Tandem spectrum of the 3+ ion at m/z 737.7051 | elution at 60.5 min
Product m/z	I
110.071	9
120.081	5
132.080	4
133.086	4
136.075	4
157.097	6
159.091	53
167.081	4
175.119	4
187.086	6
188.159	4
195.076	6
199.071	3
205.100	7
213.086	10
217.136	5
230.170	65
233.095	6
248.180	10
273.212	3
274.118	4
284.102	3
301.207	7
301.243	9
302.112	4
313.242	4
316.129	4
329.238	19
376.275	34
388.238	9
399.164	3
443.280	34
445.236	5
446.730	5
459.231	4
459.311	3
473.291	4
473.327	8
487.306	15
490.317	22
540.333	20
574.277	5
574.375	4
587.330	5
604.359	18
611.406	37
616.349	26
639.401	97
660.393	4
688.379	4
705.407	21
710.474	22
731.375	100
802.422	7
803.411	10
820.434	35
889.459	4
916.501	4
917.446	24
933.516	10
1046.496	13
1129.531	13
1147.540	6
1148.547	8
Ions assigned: [(159.091, "W immonium"), (205.100, "int. TM-28"), (230.170, "tag ion"), (233.095, "int. TM"), (273.212, "a1"), (274.118, "int. DW-28"), (301.207, "b1"), (302.112, "int. DW"), (316.129, "int. WE"), (376.275, "y1"), (388.238, "b2"), (459.311, "a3"), (473.291, "y2-17"), (487.306, "b3"), (490.317, "y2"), (587.330, "y3-17"), (604.359, "y3"), (616.349, "b4"), (688.379, "y4-17"), (705.407, "y4"), (731.375, "b5"), (802.422, "y5-18"), (803.411, "y5-17"), (820.434, "y5"), (889.459, "a6"), (917.446, "b6"), (933.516, "y6"), (1046.496, "b7"), (1129.531, "b8-18"), (1147.540, "b8"), (1148.547, "b8+i")]
Shortlist:
- [+229.1629]-ASVEDWETMIDTNNK[+229.1629] - very strong, 99%
Cleavages seen: 14 of 14 | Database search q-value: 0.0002 | Neutral mass: 2210.093 Da | Order taken from the database: none

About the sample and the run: The peptides come from proteins digested with trypsin.